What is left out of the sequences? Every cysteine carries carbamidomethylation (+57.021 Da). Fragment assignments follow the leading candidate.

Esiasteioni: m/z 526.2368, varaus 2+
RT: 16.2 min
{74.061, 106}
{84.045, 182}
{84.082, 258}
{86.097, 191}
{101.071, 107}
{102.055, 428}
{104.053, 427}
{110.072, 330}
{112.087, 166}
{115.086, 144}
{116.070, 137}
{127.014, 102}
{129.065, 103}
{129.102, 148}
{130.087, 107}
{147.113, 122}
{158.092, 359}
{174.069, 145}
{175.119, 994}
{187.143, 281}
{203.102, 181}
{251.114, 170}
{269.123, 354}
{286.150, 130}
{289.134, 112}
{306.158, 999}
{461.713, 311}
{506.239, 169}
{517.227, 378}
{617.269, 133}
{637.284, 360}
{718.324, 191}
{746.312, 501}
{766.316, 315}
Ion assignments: {"y(1)": 175.119, "y(2)": 306.158, "y(4)": 506.239, "y(5)": 637.284, "y(6)": 766.316, "y(7)^2+": 461.713, "b(2)": 286.150, "b(5)": 617.269, "b(6)": 746.312, "y(1)-NH3": 158.092, "y(2)-NH3": 289.134, "b(2)-NH3": 269.123, "a(1)": 102.055, "p-H2O^2+": 517.227, "Imm-E-H2O": 84.045, "Imm-M": 104.053, "Imm-R-NH3": 112.087}
Call: EREMAEMR
ID confidence: 99%
Lower-ranked matches: nothing close
Chemical formula: C40H70N14O15S2
Theoretical neutral mass: 1050.4586 Da
Mass error: +0.4 ppm
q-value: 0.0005
Protein's organism: Homo sapiens
Measured neutral mass: 1050.459 Da

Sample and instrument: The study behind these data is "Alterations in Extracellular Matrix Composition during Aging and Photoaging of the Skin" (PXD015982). Organism of origin: Homo sapiens. Experimental condition: material: skin, inner arm (sun-protected). The protease used was trypsin. Recorded on LTQ Orbitrap Velos.